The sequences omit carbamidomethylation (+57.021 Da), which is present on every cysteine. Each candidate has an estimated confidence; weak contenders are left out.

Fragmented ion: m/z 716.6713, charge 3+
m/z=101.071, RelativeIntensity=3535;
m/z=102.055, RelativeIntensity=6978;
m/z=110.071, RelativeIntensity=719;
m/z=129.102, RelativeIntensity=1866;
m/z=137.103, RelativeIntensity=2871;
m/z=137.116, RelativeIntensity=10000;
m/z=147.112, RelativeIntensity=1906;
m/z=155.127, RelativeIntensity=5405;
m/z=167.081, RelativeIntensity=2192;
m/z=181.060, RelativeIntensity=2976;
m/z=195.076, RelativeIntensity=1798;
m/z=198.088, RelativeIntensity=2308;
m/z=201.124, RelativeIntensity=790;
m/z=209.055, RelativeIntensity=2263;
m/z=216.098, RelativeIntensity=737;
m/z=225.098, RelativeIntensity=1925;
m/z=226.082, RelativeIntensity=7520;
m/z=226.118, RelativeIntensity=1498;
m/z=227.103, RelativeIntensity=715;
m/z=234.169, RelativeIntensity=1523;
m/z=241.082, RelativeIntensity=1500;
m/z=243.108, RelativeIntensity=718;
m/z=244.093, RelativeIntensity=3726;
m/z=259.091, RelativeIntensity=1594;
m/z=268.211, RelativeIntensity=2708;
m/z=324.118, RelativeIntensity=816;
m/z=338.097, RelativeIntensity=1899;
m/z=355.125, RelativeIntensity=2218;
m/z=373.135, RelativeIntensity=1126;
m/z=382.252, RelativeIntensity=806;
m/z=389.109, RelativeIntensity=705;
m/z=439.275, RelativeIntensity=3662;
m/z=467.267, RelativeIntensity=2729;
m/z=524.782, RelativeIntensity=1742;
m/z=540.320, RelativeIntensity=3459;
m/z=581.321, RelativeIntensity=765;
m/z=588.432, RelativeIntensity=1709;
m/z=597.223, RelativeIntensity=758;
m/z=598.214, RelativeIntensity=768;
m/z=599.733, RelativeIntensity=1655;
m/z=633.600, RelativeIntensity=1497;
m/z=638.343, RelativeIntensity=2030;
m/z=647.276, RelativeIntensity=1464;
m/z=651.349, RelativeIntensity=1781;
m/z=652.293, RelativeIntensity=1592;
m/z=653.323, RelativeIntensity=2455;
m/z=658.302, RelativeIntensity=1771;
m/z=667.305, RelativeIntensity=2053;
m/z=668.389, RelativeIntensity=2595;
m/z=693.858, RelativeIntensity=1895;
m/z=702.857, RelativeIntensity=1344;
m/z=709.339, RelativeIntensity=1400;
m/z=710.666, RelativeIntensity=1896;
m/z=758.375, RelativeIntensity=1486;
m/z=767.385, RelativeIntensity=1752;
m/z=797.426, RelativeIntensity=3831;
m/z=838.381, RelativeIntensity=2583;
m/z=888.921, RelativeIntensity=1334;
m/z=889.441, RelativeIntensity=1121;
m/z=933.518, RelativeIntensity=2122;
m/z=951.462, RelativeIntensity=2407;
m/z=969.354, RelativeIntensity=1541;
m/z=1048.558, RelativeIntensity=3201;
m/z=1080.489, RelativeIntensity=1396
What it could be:
1. QNENEEENLDK[+8.0142]EQTGNLK[+8.0142] [99%]
Elemental formula: C73[13C]12H138N22[15N]4O38; Matched intensity: 65%; Protein's organism: Homo sapiens; Observed mass: 2146.992 Da
Fragment annotation:
y1-18 137.12
b2-17 226.08
Imm-E 102.06
y1 155.13
y7 797.43
internal NE 244.09
y4 439.28
a1 101.07
y5 540.32
y9 1048.56
y8^2+ 467.27
y2 268.21
y6 668.39
b3-17 355.13
y8 933.52
y11^2+ 638.34
b2-18 225.10
prec-18^3+ 710.67
y12-18^2+ 693.86
y6-17 651.35
y13^2+ 767.39
y9^2+ 524.78
internal EE 259.09
b8-18 969.35
internal EE-18 241.08
y13-18^2+ 758.38
y12^2+ 702.86
y15^2+ 888.92
internal ENE 373.14
y3 382.25
b5-17 598.21
y10^2+ 581.32
b5-18 597.22
internal NE-28 216.10
b2 243.11

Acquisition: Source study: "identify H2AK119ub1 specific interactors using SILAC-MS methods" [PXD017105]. The sample material stems from Homo sapiens. Conditions of this sample: strain: HEK293T; material: nuclear extract pull-down; extract: mononucleosome pull-down, in-gel digest; bait: H2AK119ub1 mononucleosome and unmodified H2A mononucleosome mixed. Enzymatic digestion was performed using trypsin. The mass spectrometer used was Q Exactive, with HCD as the fragmentation method.